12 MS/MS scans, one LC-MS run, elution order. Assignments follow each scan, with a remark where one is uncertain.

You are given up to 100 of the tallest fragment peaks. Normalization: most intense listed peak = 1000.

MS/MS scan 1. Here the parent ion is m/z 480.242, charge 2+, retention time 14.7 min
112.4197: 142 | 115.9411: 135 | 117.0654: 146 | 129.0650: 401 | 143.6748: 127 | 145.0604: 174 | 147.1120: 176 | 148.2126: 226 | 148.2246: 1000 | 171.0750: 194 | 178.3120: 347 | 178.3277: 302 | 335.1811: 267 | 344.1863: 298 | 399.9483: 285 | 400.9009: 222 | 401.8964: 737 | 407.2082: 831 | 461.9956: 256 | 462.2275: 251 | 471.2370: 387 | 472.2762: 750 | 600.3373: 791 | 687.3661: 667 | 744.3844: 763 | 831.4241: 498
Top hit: GASGSGAPVEK
Estimated confidence: 99%
Peak annotations:
ion	m/z
y1	147.1120
y4	472.2762
y6	600.3373
y7	687.3661
y7^2	344.1863
y8	744.3844
y9	831.4241
b2	129.0650
y7-H2O^2	335.1811
y9-H2O^2	407.2082
precursor-H2O^2	471.2370
internal SG-CO	117.0654
internal SG	145.0604

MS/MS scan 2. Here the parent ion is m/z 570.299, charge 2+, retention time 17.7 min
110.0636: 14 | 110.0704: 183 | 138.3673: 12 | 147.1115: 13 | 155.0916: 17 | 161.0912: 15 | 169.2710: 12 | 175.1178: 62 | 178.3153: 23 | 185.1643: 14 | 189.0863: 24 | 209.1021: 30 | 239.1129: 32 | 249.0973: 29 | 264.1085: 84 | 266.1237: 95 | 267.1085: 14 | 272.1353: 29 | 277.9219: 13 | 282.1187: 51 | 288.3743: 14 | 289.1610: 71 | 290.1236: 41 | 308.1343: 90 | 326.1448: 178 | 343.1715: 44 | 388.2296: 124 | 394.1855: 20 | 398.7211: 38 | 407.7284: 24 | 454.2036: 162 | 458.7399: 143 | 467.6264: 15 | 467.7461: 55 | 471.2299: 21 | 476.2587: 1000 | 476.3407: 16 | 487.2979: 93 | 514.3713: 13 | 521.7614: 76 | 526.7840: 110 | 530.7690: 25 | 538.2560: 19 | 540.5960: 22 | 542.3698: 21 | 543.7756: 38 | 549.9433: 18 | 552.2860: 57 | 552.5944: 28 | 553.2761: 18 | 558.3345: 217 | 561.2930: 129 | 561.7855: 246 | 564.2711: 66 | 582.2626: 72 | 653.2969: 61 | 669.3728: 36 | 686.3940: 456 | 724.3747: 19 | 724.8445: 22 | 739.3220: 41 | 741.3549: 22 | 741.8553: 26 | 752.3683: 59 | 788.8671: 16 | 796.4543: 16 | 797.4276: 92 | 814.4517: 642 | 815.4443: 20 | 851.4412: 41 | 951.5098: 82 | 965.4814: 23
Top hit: STHQQAVVNR
Estimated confidence: 99%
Peak annotations:
ion	m/z
y1	175.1178
y2	289.1610
y3	388.2296
y4	487.2979
y5	558.3345
y6	686.3940
y7	814.4517
y7^2	407.7284
y8	951.5098
y8^2	476.2587
y9^2	526.7840
b2	189.0863
b3	326.1448
b4	454.2036
b5	582.2626
b6	653.2969
b7	752.3683
b8	851.4412
b9	965.4814
y2-NH3	272.1353
y6-NH3	669.3728
y7-NH3	797.4276
y8-NH3^2	467.7461
b3-H2O	308.1343
a2	161.0912
a7	724.3747
precursor-H2O^2	561.2930
precursor-NH3^2	561.7855
internal TH	239.1129
internal HQ	266.1237
internal HQQ	394.1855
imm(H)	110.0704

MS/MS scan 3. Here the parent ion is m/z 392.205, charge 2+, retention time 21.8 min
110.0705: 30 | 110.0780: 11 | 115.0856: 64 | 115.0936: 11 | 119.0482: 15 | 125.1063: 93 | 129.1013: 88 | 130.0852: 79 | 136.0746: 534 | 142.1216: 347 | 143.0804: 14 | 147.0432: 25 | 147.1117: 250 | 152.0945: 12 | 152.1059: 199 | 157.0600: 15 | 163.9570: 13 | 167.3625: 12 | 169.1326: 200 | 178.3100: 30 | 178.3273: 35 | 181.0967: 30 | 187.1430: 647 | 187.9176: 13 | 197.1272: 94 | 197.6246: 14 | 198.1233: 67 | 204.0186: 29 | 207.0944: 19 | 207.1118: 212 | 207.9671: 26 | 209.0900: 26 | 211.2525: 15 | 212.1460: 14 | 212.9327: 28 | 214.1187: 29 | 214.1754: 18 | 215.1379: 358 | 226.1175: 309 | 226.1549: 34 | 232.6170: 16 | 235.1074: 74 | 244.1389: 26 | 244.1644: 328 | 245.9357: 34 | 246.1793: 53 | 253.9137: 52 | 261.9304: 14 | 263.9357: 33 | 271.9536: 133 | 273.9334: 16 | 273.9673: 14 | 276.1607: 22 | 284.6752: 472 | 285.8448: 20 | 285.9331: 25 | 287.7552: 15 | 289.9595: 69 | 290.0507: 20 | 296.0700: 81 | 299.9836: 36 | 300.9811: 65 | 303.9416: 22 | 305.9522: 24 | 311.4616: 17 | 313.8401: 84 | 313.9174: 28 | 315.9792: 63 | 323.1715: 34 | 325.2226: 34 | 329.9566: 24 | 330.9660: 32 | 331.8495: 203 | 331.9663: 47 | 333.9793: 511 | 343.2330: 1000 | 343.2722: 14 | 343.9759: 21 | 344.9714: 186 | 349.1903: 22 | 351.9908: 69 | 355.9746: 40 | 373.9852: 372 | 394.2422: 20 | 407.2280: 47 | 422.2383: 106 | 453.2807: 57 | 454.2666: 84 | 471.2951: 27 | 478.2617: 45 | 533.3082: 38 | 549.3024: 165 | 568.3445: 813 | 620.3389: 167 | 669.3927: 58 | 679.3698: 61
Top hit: YAAAYPK
Estimated confidence: 90%
Peak annotations:
ion	m/z
y1	147.1117
y2	244.1644
y3	407.2280
y4	478.2617
y5	549.3024
y6	620.3389
b2	235.1074
y1-H2O	129.1013
y1-NH3	130.0852
y2-H2O	226.1549
a2	207.1118
imm(Y)	136.0746

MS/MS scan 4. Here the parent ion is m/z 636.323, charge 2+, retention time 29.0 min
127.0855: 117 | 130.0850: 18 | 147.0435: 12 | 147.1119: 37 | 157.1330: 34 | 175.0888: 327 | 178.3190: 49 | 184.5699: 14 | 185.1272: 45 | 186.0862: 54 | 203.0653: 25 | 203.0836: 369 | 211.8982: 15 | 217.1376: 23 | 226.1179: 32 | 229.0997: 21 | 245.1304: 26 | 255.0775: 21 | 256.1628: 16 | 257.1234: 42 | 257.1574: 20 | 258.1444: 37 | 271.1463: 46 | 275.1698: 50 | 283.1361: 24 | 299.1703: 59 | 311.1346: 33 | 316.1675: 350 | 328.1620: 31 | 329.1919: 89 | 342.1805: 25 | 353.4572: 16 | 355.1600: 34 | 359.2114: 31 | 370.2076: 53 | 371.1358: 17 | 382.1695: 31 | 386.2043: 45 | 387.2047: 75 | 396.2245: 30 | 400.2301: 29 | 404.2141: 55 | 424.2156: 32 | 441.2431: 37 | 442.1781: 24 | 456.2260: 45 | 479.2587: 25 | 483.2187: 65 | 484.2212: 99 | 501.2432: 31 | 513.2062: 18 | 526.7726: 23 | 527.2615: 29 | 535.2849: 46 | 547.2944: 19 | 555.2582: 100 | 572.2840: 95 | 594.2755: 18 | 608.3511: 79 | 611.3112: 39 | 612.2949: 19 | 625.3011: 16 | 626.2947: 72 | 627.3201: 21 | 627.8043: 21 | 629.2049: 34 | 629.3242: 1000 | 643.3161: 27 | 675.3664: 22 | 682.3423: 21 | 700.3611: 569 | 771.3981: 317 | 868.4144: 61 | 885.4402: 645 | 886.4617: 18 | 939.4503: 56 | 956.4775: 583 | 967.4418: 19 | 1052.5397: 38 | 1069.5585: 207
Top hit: AMLANAAPQEQK
Estimated confidence: 99%
Peak annotations:
ion	m/z
y1	147.1119
y2	275.1698
y3	404.2141
y5	629.3242
y6	700.3611
y7	771.3981
y7^2	386.2043
y8	885.4402
y9	956.4775
y10	1069.5585
y10^2	535.2849
b2	203.0836
b3	316.1675
b4	387.2047
b5	501.2432
b6	572.2840
b7	643.3161
y1-NH3	130.0850
y2-H2O	257.1574
y2-NH3	258.1444
y5-H2O	611.3112
y5-NH3	612.2949
y6-H2O	682.3423
y8-NH3	868.4144
y9-NH3	939.4503
y10-NH3	1052.5397
y10-NH3^2	526.7726
b5-NH3	484.2212
b6-NH3	555.2582
b7-NH3	626.2947
a2	175.0888
a4	359.2114
precursor-H2O^2	627.3201
precursor-NH3^2	627.8043
internal LA-CO	157.1330
internal LA	185.1272
internal AN	186.0862
internal ML-CO	217.1376
internal PQ	226.1179
internal ML	245.1304
internal ANA	257.1234
internal LAN	299.1703
internal ANAA	328.1620
internal PQE	355.1600
internal LANA	370.2076
internal PQEQ	483.2187

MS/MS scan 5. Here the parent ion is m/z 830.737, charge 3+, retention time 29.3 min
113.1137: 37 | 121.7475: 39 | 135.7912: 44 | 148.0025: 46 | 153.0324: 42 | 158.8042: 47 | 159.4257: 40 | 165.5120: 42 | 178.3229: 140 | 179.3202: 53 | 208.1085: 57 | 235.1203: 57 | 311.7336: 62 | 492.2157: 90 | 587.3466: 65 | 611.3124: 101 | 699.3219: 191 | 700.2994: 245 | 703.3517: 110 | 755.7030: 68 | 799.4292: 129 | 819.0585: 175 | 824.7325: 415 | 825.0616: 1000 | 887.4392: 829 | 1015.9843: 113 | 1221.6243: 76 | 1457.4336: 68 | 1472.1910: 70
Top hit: QPPHAADPPSSPSPSHTPDQAQLK
Estimated confidence: 90%
Peak annotations:
ion	m/z
y5	587.3466
y7	799.4292
y11	1221.6243
y11^2	611.3124
y13^2	703.3517
y17^2	887.4392
y20^2	1015.9843
y22^3	755.7030
b2-H2O	208.1085
b7-H2O	699.3219
b7-NH3	700.2994
precursor-H2O^3	824.7325
precursor-NH3^3	825.0616
internal PH	235.1203
internal PHAAD	492.2157

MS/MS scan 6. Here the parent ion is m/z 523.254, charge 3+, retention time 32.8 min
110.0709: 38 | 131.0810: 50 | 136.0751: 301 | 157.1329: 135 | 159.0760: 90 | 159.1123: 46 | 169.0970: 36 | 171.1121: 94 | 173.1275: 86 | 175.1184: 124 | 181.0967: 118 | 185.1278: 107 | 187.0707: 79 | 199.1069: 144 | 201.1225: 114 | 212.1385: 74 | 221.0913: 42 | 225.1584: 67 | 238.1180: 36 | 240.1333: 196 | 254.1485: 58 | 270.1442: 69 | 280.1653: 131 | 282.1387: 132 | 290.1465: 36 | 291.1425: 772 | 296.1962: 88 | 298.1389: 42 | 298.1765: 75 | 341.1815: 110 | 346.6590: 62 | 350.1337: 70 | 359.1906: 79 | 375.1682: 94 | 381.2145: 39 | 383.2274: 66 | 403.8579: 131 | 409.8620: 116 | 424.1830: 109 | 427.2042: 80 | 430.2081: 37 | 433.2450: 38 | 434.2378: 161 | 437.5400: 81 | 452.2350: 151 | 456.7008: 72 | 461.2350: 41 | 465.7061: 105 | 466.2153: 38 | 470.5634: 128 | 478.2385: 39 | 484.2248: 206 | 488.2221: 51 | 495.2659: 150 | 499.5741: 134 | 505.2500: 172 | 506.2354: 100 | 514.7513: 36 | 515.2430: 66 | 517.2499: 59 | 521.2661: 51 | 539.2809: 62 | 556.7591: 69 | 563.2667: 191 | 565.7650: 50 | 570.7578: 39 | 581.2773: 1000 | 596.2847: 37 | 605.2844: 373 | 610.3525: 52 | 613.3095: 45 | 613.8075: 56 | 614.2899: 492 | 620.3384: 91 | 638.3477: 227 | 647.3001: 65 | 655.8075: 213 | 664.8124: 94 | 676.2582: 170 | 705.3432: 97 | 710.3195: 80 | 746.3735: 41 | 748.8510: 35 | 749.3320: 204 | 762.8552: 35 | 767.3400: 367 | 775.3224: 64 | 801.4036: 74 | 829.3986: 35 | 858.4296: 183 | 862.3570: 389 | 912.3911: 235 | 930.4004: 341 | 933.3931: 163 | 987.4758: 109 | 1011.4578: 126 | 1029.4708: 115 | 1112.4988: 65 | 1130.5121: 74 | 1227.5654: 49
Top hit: ASVTPT(-18.01)VYGEPGHDR
Estimated confidence: 45%
Next best: ASVT(-18.01)PTVYGEPGHDR (40%)
Too few site-determining ions to place the modification firmly.
Peak annotations (best match):
ion	m/z
y1	175.1184
y2	290.1465
y3	427.2042
y4	484.2248
y5	581.2773
y5^2	291.1425
y6	710.3195
y7	767.3400
y8	930.4004
y8^2	465.7061
y9	1029.4708
y9^2	515.2430
y10	1112.4988
y10^2	556.7591
y11^2	605.2844
y12^2	655.8075
y12^3	437.5400
y13^2	705.3432
y13^3	470.5634
y14^2	748.8510
y14^3	499.5741
b2	159.0760
b4	359.1906
b6	539.2809
b7	638.3477
b8	801.4036
b9	858.4296
b10	987.4758
y4-H2O	466.2153
y5-H2O	563.2667
y5-H2O^2	282.1387
y6-H2O^2	346.6590
y7-H2O	749.3320
y7-H2O^2	375.1682
y8-H2O	912.3911
y8-H2O^2	456.7008
y9-H2O	1011.4578
y9-H2O^2	506.2354
y11-H2O^2	596.2847
y12-NH3^2	647.3001
b3-H2O	240.1333
b4-H2O	341.1815
b6-H2O	521.2661
b7-H2O	620.3384
a2	131.0810
a7	610.3525
precursor-H2O^3	517.2499
internal TP-CO	171.1121
internal VT-CO	173.1275
internal PT(-18.01)	181.0967
internal GE	187.0707
internal TP	199.1069
internal VT	201.1225
internal YG	221.0913
internal PT(-18.01)V	280.1653
internal VTP	298.1765
internal YGE	350.1337
internal VTPT(-18.01)	381.2145
imm(H)	110.0709
imm(Y)	136.0751

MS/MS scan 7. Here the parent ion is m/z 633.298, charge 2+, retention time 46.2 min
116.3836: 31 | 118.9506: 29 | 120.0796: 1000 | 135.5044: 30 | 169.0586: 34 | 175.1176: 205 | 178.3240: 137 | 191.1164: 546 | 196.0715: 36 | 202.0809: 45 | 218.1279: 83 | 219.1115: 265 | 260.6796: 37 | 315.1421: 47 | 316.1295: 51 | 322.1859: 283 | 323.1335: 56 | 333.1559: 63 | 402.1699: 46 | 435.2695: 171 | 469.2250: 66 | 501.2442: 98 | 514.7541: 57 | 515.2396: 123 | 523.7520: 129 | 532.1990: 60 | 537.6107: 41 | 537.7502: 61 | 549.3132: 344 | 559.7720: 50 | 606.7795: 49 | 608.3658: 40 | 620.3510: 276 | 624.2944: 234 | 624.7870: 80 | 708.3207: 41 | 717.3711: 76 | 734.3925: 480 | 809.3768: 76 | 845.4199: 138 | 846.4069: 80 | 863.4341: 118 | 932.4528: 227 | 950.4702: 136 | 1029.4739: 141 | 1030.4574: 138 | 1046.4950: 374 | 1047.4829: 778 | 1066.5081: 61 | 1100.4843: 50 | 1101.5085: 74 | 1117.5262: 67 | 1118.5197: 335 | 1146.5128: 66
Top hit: FAN(-17.03)SENANLFR
Estimated confidence: 75%
Peak annotations:
ion	m/z
y1	175.1176
y2	322.1859
y3	435.2695
y4	549.3132
y5	620.3510
y6	734.3925
y7	863.4341
y8	950.4702
y9	1047.4829
y10	1118.5197
b2	219.1115
b3	316.1295
b5	532.1990
y6-NH3	717.3711
y7-H2O	845.4199
y7-NH3	846.4069
y8-H2O	932.4528
y9-H2O	1029.4739
y9-NH3	1030.4574
y9-H2O^2	515.2396
a2	191.1164
precursor-H2O^2	624.2944
precursor-NH3^2	624.7870
internal AN(-17.03)	169.0586
imm(F)	120.0796

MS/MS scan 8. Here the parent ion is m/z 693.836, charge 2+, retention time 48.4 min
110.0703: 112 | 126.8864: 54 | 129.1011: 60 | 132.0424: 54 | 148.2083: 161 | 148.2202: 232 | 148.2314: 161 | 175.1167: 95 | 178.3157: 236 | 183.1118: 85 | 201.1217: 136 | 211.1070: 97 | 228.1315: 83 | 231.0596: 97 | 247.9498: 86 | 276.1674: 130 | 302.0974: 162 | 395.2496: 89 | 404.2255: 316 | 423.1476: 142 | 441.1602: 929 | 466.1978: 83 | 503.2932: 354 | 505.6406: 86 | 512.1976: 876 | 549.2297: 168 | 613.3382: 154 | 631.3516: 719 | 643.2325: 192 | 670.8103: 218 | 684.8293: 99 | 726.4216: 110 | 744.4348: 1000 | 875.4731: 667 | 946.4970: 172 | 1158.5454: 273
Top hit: EVD(-18.01)DAMLQVQTR
Estimated confidence: 45%
Next best: EVDD(-18.01)AMLQVQTR (45%)
Too few site-determining ions to place the modification firmly.
Peak annotations (best match):
ion	m/z
y1	175.1167
y2	276.1674
y3	404.2255
y4	503.2932
y5	631.3516
y6	744.4348
y7	875.4731
y8	946.4970
y10	1158.5454
b4	441.1602
b5	512.1976
b6	643.2325
y5-H2O	613.3382
y6-H2O	726.4216
b2-H2O	211.1070
b4-H2O	423.1476
a2	201.1217
precursor-H2O^2	684.8293
internal QV	228.1315

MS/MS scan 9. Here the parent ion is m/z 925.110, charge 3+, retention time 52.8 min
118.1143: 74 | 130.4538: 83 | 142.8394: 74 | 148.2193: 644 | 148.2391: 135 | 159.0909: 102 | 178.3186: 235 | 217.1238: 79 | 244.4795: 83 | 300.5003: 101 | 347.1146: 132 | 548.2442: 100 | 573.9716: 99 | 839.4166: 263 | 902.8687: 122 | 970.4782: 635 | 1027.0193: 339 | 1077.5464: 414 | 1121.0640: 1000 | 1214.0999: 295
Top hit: SGSDWSTIYVRPTSSPH(+15.99)NPQQEVGK
Estimated confidence: 30%
Peak annotations:
ion	m/z
y15^2	839.4166
y17^2	970.4782
y18^2	1027.0193
y19^2	1077.5464
y20^2	1121.0640
y21^2	1214.0999
b4	347.1146
imm(W)	159.0909

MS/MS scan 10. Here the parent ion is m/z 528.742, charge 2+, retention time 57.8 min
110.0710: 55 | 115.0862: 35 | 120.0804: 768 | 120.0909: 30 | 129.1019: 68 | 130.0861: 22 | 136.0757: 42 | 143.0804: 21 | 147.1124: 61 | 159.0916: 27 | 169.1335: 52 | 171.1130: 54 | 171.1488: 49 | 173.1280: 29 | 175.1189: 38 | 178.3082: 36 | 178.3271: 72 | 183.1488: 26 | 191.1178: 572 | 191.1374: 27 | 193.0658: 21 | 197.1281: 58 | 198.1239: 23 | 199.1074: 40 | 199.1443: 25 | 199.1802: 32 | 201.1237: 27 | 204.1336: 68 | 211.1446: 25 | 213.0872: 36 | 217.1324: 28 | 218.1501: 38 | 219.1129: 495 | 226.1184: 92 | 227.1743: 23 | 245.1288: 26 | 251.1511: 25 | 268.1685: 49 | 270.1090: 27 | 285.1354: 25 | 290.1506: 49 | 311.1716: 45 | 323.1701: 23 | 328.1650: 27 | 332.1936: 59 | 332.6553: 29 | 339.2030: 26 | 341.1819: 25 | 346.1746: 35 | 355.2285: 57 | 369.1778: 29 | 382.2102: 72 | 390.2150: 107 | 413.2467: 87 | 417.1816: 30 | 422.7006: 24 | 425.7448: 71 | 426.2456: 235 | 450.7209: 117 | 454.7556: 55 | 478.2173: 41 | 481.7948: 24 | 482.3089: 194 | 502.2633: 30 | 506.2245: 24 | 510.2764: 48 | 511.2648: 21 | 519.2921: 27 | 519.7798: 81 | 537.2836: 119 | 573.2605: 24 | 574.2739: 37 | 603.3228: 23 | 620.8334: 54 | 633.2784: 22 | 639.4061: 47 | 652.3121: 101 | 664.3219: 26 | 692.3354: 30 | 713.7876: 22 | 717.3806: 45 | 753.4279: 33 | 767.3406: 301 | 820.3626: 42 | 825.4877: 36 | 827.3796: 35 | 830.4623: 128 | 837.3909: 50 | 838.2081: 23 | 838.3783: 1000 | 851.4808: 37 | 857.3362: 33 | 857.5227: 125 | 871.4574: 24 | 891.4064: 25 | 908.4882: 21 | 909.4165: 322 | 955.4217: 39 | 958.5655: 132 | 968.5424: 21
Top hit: FAAN(+0.98)DFWGK
Estimated confidence: 99%
Peak annotations:
ion	m/z
y1	147.1124
y2	204.1336
y3	390.2150
y4	537.2836
y5	652.3121
y6	767.3406
y7	838.3783
y8	909.4165
b2	219.1129
b3	290.1506
y1-H2O	129.1019
y1-NH3	130.0861
y7-H2O	820.3626
y8-H2O	891.4064
a2	191.1178
internal AA-CO	115.0862
internal AA	143.0804
imm(F)	120.0804
imm(W)	159.0916

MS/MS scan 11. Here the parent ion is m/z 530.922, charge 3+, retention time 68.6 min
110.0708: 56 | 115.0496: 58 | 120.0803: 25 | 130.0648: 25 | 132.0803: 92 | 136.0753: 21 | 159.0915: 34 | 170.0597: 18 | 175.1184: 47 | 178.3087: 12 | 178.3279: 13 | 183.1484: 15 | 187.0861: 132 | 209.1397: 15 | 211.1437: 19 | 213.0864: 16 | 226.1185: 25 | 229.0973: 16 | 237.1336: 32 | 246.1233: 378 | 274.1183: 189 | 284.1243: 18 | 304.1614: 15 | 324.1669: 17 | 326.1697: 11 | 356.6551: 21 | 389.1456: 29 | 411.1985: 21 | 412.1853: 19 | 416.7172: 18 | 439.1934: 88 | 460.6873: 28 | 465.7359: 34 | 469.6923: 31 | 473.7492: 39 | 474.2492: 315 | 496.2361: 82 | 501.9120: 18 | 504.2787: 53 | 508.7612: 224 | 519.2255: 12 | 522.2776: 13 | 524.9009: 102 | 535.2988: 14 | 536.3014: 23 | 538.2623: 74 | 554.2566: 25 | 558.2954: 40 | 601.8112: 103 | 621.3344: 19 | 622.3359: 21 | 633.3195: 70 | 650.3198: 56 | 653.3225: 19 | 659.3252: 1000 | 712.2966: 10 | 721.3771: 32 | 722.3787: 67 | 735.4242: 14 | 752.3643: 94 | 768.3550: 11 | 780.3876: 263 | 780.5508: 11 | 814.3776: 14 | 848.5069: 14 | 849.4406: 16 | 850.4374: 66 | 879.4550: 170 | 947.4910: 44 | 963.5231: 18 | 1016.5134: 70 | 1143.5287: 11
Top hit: SWDSVHVFESLER
Estimated confidence: 99%
Peak annotations:
ion	m/z
y1	175.1184
y2	304.1614
y4	504.2787
y5	633.3195
y6	780.3876
y7	879.4550
y8	1016.5134
y8^2	508.7612
y9^2	558.2954
y10^2	601.8112
y11^2	659.3252
y12^2	752.3643
y12^3	501.9120
b2	274.1183
b3	389.1456
b6^2	356.6551
y11-H2O^2	650.3198
a2	246.1233
internal VH-CO	209.1397
internal VH	237.1336
internal SVH	324.1669
internal DSVH	439.1934
imm(H)	110.0708
imm(F)	120.0803
imm(W)	159.0915

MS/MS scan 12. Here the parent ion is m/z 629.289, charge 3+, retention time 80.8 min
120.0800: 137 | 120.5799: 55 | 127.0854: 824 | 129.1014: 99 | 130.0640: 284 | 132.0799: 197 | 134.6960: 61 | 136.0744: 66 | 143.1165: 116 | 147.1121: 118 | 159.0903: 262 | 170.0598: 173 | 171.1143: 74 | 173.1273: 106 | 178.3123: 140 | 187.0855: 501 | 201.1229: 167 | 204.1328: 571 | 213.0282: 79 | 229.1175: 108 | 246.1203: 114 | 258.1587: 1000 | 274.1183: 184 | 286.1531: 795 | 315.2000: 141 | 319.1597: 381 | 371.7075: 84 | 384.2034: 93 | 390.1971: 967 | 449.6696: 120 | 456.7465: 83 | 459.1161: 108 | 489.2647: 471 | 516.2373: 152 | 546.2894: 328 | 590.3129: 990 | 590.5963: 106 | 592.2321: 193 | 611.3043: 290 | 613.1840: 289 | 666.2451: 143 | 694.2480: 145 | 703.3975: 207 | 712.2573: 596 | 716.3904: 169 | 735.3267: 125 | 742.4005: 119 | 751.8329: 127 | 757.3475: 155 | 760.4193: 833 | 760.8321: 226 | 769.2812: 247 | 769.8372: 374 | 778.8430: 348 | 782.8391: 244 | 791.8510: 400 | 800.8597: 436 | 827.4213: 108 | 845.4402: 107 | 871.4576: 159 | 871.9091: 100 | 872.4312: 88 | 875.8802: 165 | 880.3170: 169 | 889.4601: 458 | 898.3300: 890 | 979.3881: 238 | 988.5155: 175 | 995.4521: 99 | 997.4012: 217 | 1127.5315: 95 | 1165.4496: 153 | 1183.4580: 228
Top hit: VWSWEGEVEGLTVADGK with an aluminium ion in place of three protons (+23.958 Da); the site is not settled
Estimated confidence: 90%
Peak annotations:
ion	m/z
y1	147.1121
y2	204.1328
y3	319.1597
y4	390.1971
y5	489.2647
y6	590.3129
y7	703.3975
y8	760.4193
y9	889.4601
y10	988.5155
y14^2	757.3475
y15^2	800.8597
b2	286.1531
b5	712.2573
b6	769.2812
b7	898.3300
b8	997.4012
b10	1183.4580
y1-H2O	129.1014
y8-H2O	742.4005
y8-H2O^2	371.7075
y9-H2O	871.4576
y9-NH3	872.4312
y15-H2O^2	791.8510
b5-H2O	694.2480
b7-H2O	880.3170
b8-H2O	979.3881
b10-H2O	1165.4496
a2	258.1587
internal TV-CO	173.1273
internal TV	201.1229
internal EV	229.1175
internal WS	274.1183
imm(W)	159.0903

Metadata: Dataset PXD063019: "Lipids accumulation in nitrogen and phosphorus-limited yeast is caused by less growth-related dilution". Organisms in this study: Yarrowia lipolytica and Rhodotorula toruloides. Recorded for this sample: strain: IFO0880; material: cells; method: label-free data-dependent acquisition, Orbitrap Fusion Lumos. Cleavage enzyme: trypsin. These are HCD spectra.